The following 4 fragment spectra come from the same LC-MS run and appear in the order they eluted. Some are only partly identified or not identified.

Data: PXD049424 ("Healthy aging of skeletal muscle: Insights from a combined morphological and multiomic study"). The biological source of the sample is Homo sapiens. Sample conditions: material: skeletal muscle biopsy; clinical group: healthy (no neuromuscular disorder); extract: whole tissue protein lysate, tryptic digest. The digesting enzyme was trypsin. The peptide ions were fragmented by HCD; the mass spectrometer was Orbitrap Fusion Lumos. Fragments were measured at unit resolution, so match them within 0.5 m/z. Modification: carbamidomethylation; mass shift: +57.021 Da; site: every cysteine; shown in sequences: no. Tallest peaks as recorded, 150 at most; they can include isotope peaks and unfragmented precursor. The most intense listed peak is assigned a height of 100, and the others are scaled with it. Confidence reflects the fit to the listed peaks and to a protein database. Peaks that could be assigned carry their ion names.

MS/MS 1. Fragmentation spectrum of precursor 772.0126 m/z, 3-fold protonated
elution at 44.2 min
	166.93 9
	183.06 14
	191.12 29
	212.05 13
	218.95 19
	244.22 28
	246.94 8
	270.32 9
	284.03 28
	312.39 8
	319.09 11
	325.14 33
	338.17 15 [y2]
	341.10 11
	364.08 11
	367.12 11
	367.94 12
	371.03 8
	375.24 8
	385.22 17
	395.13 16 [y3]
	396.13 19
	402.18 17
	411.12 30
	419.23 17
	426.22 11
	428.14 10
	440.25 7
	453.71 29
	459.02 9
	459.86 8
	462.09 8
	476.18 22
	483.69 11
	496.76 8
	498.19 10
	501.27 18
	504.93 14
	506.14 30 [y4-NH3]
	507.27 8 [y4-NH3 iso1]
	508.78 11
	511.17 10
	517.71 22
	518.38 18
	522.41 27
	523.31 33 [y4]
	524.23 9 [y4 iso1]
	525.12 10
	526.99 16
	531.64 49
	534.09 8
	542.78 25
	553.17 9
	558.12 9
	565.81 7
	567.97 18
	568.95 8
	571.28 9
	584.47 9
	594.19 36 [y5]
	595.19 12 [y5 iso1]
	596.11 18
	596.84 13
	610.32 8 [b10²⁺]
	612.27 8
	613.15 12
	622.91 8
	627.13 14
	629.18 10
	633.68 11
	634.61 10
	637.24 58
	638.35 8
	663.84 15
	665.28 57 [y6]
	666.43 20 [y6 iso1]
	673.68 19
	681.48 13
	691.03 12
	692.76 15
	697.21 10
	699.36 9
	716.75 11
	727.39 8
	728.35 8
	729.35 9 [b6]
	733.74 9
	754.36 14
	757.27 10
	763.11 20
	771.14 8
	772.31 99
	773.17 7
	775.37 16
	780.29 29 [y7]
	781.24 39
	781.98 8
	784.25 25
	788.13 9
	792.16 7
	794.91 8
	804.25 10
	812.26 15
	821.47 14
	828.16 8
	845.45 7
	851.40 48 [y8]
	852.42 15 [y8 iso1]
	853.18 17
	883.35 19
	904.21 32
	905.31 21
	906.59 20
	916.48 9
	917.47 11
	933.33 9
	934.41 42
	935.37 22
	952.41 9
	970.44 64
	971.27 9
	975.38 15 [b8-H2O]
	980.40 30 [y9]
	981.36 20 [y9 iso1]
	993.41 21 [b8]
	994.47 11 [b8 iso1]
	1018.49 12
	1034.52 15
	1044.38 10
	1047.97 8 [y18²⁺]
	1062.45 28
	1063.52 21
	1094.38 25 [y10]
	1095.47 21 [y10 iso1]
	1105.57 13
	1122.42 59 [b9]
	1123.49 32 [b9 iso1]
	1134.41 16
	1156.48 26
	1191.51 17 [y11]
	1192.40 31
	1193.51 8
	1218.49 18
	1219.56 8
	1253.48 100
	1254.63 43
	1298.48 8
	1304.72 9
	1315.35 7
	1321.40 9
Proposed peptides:
1. AFPEHFTYEPNEADAAQGYR via the M+1 peak - 85%
Modified residues: none

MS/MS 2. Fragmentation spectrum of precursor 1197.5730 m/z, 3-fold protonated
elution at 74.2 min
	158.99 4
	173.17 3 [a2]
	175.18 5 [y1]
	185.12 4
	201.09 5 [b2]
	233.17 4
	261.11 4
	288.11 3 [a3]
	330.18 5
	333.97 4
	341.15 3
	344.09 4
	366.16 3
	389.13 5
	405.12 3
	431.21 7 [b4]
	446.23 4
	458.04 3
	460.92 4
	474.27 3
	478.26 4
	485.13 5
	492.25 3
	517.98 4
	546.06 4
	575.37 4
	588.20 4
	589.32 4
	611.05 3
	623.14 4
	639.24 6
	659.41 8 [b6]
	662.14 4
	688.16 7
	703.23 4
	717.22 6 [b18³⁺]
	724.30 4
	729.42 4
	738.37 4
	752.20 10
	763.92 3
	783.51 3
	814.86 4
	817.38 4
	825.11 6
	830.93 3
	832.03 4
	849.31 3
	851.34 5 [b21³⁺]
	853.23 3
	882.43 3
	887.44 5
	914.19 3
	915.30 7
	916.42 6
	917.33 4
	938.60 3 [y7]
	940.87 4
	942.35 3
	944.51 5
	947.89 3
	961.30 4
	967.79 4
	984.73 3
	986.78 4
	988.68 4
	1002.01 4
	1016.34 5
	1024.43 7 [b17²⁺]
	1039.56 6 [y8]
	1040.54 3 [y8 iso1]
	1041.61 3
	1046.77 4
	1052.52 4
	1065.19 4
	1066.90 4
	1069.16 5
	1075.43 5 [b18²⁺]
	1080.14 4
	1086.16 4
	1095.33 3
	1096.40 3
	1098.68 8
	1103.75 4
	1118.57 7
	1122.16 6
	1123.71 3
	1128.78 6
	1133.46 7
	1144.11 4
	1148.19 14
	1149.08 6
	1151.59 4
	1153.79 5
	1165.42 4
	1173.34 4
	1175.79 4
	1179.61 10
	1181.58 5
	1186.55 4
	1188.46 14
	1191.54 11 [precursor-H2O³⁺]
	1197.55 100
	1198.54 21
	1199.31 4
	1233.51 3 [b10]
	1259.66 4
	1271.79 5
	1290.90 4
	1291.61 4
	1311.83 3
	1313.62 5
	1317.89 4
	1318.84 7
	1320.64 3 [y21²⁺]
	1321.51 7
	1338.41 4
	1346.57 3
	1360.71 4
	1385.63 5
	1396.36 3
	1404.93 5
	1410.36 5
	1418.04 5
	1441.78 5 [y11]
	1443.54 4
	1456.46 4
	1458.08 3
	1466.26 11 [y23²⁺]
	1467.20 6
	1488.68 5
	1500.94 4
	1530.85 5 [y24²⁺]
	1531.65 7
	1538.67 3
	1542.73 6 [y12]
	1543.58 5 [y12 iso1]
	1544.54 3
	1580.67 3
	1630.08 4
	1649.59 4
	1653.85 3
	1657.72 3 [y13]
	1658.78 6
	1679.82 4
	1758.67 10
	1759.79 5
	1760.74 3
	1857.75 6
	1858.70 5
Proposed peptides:
1. SLDDVEYKPWQYHAVTDTECLTLYNIYPR via the M+1 peak - 90%
Modified residues: only the fixed ones

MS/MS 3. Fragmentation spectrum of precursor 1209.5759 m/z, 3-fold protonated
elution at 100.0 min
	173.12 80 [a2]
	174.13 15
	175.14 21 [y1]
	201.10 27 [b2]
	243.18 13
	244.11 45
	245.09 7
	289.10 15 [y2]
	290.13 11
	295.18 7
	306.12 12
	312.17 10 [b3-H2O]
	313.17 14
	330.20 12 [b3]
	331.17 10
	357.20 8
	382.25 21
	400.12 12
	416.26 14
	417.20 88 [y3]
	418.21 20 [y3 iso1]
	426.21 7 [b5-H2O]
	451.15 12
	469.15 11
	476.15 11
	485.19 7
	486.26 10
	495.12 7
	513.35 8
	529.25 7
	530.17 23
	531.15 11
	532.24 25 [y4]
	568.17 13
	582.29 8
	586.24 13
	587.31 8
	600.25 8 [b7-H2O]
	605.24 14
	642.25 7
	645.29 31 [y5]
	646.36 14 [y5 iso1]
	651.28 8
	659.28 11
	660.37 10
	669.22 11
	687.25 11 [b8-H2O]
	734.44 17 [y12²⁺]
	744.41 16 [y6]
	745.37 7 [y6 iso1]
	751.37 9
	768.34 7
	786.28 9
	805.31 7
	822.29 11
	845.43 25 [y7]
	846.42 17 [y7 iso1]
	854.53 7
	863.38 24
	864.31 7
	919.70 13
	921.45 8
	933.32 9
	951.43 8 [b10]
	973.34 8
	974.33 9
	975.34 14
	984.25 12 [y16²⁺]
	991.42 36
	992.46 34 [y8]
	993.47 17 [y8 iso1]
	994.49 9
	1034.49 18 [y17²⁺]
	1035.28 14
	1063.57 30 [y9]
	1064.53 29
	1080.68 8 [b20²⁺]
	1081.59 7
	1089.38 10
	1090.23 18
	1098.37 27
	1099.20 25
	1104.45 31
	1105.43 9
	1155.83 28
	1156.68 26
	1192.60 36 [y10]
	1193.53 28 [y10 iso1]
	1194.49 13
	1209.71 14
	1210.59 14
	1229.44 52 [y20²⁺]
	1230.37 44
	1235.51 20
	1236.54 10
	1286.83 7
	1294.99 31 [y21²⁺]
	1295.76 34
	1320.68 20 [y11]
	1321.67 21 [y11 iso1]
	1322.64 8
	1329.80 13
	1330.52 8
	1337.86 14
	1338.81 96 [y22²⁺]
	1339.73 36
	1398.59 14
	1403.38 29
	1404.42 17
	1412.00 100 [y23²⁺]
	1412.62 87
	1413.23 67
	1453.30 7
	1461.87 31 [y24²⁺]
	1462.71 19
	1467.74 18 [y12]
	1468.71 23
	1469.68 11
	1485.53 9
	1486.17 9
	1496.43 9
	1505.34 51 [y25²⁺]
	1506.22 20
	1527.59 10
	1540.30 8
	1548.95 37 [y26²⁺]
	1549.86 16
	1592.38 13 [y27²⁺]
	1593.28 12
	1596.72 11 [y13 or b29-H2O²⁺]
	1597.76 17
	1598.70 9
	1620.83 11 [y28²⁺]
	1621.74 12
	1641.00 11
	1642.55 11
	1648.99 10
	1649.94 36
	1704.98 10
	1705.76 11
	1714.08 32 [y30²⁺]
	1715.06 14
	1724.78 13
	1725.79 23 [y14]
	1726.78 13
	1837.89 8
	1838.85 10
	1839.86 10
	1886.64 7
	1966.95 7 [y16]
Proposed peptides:
1. TVEGGSSSVFSMFDQTQIQ(deam)EFKEAFTVIDQNR - 65%
2. TVEGGSSSVFSMFDQTQ(deam)IQEFKEAFTVIDQNR - 25%
The peaks do not settle the modification site.

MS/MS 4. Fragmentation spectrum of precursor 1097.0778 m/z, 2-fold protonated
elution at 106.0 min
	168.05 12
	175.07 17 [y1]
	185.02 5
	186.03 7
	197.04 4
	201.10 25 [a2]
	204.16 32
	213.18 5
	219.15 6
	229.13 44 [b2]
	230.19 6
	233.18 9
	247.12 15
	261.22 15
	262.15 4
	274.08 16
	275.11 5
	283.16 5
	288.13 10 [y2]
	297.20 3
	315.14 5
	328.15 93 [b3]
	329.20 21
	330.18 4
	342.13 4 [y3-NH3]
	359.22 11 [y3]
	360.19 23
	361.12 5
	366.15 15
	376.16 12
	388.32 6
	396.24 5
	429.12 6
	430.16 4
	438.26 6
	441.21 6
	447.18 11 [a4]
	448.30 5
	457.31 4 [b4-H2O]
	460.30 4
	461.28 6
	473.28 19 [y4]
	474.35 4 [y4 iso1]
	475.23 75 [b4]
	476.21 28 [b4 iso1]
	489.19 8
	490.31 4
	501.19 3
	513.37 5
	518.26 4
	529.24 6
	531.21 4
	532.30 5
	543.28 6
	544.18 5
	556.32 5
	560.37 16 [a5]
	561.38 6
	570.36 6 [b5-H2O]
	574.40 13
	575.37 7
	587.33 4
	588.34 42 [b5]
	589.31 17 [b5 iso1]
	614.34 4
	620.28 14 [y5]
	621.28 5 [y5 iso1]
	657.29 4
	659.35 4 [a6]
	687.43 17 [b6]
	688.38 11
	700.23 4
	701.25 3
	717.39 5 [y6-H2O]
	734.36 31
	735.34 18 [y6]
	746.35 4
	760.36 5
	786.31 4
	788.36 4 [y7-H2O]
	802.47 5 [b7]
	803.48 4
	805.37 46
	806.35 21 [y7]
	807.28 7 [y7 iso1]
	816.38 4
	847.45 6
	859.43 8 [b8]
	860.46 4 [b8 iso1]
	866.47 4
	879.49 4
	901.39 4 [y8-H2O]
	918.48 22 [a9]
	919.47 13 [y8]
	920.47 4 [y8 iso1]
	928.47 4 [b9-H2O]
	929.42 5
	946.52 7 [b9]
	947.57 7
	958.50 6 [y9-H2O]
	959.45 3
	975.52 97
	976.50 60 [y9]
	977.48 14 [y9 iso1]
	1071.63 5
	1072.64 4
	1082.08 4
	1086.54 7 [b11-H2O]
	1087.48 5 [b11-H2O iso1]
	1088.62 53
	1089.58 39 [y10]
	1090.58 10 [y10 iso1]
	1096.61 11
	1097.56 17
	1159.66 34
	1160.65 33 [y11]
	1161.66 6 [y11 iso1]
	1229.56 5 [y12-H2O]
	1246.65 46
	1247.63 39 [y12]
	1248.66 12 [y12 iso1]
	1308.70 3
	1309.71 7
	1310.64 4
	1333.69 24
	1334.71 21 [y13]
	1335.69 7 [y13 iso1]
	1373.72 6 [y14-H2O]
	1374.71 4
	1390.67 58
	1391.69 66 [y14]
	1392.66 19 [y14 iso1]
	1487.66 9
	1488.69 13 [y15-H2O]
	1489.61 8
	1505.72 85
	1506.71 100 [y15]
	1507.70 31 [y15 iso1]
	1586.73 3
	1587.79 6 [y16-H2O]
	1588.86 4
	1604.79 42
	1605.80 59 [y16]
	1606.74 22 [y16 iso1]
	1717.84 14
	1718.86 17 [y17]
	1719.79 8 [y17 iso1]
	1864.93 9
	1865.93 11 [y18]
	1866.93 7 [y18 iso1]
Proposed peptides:
1. DIVFLVDGSSALGLAN(deam)FNAIR - 60%
2. DIVFLVDGSSALGLANFNAIR via the M+1 peak - 15%
The 1 Da shift has two readings: isotope or deamidation.